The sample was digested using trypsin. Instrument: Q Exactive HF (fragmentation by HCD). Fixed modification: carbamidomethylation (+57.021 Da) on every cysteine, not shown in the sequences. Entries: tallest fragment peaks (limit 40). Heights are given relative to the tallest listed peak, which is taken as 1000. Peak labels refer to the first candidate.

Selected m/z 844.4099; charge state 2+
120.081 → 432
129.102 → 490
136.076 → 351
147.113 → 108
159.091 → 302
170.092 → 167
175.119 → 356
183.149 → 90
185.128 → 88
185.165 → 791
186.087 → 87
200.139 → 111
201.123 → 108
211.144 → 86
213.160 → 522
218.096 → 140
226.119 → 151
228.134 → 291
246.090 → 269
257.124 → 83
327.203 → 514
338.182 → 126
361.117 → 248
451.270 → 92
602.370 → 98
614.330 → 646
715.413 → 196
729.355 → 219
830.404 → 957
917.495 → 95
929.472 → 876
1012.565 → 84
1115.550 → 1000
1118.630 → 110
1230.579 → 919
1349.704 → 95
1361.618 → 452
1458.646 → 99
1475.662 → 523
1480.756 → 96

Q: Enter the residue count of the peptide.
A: 13 residues long.

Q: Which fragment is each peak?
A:
136.076: Y immonium
159.091: W immonium
175.119: y(1)
185.165: a(2)
200.139: internal LN-CO
201.123: internal VT
213.160: b(2)
218.096: internal NM-CO
228.134: internal LN
246.090: internal NM
327.203: b(3)
338.182: y(2)
361.117: internal NMD
451.270: y(3)
614.330: y(4)
729.355: y(5)
830.404: y(6)
929.472: y(7)
1115.550: y(8)
1230.579: y(9)
1361.618: y(10)
1458.646: y(11)-NH3
1475.662: y(11)

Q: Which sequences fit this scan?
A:
1. VLNMDWVTDYLYR (very high)